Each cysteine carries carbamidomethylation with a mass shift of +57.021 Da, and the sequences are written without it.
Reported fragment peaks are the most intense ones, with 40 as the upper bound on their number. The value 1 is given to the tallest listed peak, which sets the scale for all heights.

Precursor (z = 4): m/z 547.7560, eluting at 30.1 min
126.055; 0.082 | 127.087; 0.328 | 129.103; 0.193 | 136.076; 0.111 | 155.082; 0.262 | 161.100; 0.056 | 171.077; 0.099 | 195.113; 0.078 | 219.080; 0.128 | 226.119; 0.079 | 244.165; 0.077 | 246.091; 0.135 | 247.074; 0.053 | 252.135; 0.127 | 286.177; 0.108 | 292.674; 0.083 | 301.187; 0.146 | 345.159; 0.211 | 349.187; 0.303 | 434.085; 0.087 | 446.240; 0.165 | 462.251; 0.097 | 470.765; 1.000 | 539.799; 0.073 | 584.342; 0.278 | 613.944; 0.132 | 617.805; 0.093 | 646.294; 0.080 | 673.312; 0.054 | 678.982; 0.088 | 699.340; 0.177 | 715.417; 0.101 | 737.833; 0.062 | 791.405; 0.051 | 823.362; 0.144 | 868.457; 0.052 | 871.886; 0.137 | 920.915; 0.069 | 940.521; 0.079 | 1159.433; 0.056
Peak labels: 127.087 a(2), 129.103 y(1)-H2O, 155.082 b(2), 244.165 y(2), 252.135 b(3), 292.674 y(6)(2+), 301.187 y(3), 349.187 b(4), 446.240 b(5), 584.342 y(6), 613.944 y(17)(3+), 646.294 y(18)(3+), 823.362 y(15)(2+), 871.886 y(16)(2+)
Leading candidate: GPPPPPGDENREMDDPSVGPK - 90%
Elemental formula: C92H142N26O34S
Calculated mass: 2186.9902 Da
Mass error: +2.1 ppm
Intensity explained: 43%
Cleavages seen: 8 of 20
From protein: Splicing factor 3B subunit 2 (SF3B2, Q13435)
Position in protein: 248-268
Species: Homo sapiens
Residues whose order the peaks leave open: G1-P2, G7-D15, P16-V18, P20-K21

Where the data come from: Material from Homo sapiens was analysed. Recorded for this sample: strain: HEK293T; medium: DMEM with 10% fetal calf serum and 2 mM glutamine; method: Q Exactive, HCD, label-free. Enzyme used for proteolysis: trypsin. Precursors were fragmented using HCD.